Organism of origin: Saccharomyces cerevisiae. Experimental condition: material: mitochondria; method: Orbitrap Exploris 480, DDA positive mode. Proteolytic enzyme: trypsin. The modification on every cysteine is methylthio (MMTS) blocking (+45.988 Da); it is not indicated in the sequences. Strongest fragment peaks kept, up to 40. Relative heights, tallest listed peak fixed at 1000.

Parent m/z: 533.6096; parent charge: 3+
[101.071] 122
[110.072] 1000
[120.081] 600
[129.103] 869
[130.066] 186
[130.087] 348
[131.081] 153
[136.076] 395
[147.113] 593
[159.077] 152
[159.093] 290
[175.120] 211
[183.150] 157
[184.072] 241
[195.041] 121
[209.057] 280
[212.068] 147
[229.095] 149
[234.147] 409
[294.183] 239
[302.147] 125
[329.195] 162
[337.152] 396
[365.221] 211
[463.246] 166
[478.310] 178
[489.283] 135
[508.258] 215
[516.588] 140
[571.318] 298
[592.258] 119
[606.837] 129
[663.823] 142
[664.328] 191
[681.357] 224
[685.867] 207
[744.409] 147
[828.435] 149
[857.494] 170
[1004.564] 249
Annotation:
110.072	imm(H)
120.081	imm(F)
129.103	y1-H2O+
130.087	y1-NH3+
131.081	int GT-CO
147.113	y1+
159.077	int GT
212.068	b2-NH3+
229.095	b2+
294.183	y2+
365.221	y3+
478.310	y4+
571.318	y9++
606.837	y10++
685.867	y12++
744.409	y6+
857.494	y7+
1004.564	y8+
Best match: NNGTAHFLEHLAFK (confident)
Molecular formula: C73H107N21O20; Calculated mass: 1597.8001 Da; Precursor mass error: +4.3 ppm; Bonds covered: 10 of 13; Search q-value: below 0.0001; Protein: Mitochondrial-processing peptidase subunit beta (MAS1, P10507); Position in protein: 65-78